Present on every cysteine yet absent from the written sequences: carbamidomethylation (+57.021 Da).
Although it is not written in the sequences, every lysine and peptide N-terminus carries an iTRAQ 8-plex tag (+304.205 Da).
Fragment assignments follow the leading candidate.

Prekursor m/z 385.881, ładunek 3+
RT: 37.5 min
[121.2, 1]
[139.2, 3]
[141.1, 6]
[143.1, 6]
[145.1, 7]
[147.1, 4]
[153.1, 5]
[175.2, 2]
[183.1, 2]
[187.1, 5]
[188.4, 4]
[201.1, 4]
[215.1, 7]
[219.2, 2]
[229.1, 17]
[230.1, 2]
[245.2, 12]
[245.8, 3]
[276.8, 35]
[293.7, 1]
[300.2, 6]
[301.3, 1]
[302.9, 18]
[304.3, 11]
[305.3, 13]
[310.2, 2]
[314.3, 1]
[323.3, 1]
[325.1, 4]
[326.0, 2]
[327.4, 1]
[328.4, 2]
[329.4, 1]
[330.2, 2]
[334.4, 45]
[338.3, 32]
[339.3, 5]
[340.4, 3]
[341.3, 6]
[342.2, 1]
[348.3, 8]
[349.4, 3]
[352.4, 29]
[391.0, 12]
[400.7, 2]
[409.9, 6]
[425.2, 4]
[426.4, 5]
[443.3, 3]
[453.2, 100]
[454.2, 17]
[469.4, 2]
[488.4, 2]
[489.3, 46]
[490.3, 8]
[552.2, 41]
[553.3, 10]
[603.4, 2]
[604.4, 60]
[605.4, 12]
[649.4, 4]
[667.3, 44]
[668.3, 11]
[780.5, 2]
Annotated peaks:
y2 338.3
y3 453.2
y4 552.2
y4²⁺ 276.8
y5 667.3
y5²⁺ 334.4
y6 780.5
y6²⁺ 391.0
b2 489.3
b2²⁺ 245.2
b3 604.4
b3²⁺ 302.9
b4²⁺ 352.4
b5²⁺ 409.9
b5-H2O²⁺ 400.7
a1 348.3
y3 13C 454.2
b2 13C 490.3
y4 13C 553.3
b3 13C 605.4
y5 13C 668.3
What it could be: {"ALDVDYR": "high"}
Elemental formula: C44[13C]7H82N13[15N]O16; Theoretical neutral mass: 1154.6238 Da; Share of listed intensity explained: 77%; Source protein: Crooked neck-like protein 1 (Crnkl1, P63155); Residues: 107-113; Measured neutral mass: 1154.621 Da; Stretches of unproven order: Y6-R7

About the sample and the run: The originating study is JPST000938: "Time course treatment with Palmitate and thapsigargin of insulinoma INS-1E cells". This sample is of Rattus rattus origin. Peptides were generated by digestion with trypsin. Run on LTQ Orbitrap Velos, fragmented with CID. Fragments were measured at unit resolution, so match them within 0.5 m/z.